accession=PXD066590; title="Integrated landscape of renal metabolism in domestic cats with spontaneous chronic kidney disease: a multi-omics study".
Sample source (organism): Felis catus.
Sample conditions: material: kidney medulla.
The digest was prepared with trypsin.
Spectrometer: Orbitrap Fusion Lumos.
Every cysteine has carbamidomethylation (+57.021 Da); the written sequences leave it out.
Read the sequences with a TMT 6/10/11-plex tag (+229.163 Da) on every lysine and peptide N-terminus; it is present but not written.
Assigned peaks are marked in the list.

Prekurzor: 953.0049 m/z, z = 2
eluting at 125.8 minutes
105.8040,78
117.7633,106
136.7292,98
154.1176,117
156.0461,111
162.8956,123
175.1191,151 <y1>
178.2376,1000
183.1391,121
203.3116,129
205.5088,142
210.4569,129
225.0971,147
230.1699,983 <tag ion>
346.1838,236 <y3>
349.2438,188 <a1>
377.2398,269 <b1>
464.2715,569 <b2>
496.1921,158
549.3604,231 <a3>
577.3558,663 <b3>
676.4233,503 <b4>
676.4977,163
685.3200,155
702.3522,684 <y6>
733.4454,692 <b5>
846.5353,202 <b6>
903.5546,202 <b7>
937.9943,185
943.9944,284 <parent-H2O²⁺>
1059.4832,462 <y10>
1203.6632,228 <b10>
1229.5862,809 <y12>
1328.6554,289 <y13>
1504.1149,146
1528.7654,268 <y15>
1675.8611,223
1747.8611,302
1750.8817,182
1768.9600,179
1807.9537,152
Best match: FSLVGIGGQDLNEGNR - 99%
Modified residues: only the fixed ones; Precursor mass error: -0.1 ppm; Protein: Lymphocyte cytosolic protein 1 (LCP1, A0ABI7ZKA3); Protein positions: 597-612; Protein's organism: Felis catus; Order not shown by the fragments: G8-D10, L11-E13, G14-N15